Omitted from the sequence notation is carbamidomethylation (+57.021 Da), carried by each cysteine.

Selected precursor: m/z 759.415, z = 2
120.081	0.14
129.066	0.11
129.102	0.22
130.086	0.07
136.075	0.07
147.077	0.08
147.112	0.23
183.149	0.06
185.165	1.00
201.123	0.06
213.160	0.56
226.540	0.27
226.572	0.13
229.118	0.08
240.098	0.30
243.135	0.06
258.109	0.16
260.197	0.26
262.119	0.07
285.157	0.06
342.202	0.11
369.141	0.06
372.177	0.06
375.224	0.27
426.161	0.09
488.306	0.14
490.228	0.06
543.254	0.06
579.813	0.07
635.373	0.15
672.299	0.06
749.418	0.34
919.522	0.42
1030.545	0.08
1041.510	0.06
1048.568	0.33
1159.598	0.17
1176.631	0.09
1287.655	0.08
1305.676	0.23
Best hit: LVEQEGINFIDLK [99%]
Modified residues: none
Chemical formula: C69H112N16O22
Source protein: Type I glutamate--ammonia ligase (glnA, A0ABX5QTI6)
Location: 9-21
Protein's organism: Fervidobacterium changbaicum
Measured neutral mass: 1516.815 Da
Fragment annotation:
120.081 imm. F
129.102 y1-H2O
130.086 y1-NH3
147.112 y1
185.165 a2
201.123 int(VE-CO)
213.160 b2
229.118 int(VE)
240.098 int(EQ-H2O)
258.109 int(EQ)
260.197 y2
262.119 int(NF)
285.157 int(GIN)
342.202 b3
375.224 y3
488.306 y4
490.228 int(NFID)
579.813 y10-H2O^2+
635.373 y5
749.418 y6
919.522 y8
1030.545 y9-H2O
1048.568 y9
1159.598 y10-NH3
1176.631 y10
1287.655 y11-H2O
1305.676 y11

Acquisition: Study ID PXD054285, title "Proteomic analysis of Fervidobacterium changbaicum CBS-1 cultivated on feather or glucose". The sample originates from Fervidobacterium changbaicum. Experimental condition: strain: CBS-1; genome: CP026721. Digestion was done with trypsin. MS/MS acquired on Orbitrap Exploris 480.